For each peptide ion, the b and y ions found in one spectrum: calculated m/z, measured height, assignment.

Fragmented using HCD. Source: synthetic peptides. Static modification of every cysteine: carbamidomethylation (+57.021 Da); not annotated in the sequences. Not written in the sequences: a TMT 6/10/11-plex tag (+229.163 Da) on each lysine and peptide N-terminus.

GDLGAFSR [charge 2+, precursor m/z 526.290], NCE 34
- (877.462,24) b7
- (790.430,49) b6
- (765.389,6) y7
- (650.362,100) y6
- (643.361,99) b5
- (572.324,36) b4
- (537.278,15) y5
- (515.303,12) b3
- (480.257,4) y4
- (409.219,4) y3
- (402.219,96) b2
- (287.192,6) b1
- (262.151,8) y2
- (175.119,54) y1

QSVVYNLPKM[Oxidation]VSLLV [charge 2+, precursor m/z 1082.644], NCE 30
- (1620.960,6) y12
- (1521.891,14) y11
- (1358.828,10) y10
- (1244.785,8) y9
- (1131.701,45) y8
- (1033.588,78) b7
- (1024.105,100) b14²⁺
- (967.563,85) b13²⁺
- (920.504,40) b6
- (911.021,56) b12²⁺
- (867.505,44) b11²⁺
- (817.971,31) b10²⁺
- (806.461,30) b5
- (744.453,24) b9²⁺
- (643.398,67) b4
- (544.329,53) b3
- (445.261,28) b2
- (358.229,40) b1

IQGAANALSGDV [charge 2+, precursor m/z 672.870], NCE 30
- (1227.653,3) b11
- (1112.626,3) b10
- (1055.605,9) b9
- (968.573,40) b8
- (855.489,100) b7
- (784.451,44) b6
- (670.409,33) b5
- (599.371,33) b4
- (490.251,4) y5
- (471.313,7) b2
- (377.167,19) y4
- (343.254,10) b1
- (290.135,6) y3
- (233.113,24) y2
- (118.086,9) y1

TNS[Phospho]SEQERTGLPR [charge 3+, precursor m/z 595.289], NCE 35
- (828.334,7) b5
- (700.306,6) b10²⁺
- (586.805,100) y10²⁺
- (543.325,50) y5
- (478.767,75) y8²⁺
- (445.261,19) b2
- (442.277,32) y4
- (414.738,11) y7²⁺
- (385.256,6) y3
- (350.217,40) y6²⁺
- (331.218,14) b1
- (272.172,40) y2
- (175.119,72) y1

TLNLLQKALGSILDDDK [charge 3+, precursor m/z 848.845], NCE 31
- (1275.699,17) y10
- (1204.662,17) y9
- (1107.659,17) y16²⁺
- (1091.578,42) y8
- (1085.130,83) b16²⁺
- (1051.117,17) y15²⁺
- (1034.557,8) y7
- (1027.617,58) b15²⁺
- (994.096,8) y14²⁺
- (970.103,75) b14²⁺
- (947.525,17) y6
- (937.554,17) y13²⁺
- (912.590,42) b13²⁺
- (881.012,17) y12²⁺
- (856.048,42) b12²⁺
- (834.441,42) y5
- (816.982,17) y11²⁺
- (799.506,42) b11²⁺
- (784.513,17) b5
- (755.990,33) b10²⁺
- (727.479,100) b9²⁺
- (721.357,25) y4
- (671.429,42) b4
- (670.937,67) b8²⁺
- (635.418,42) b7²⁺
- (606.330,50) y3
- (558.345,8) b3
- (491.303,58) y2
- (444.302,17) b2
- (376.276,100) y1
- (331.218,17) b1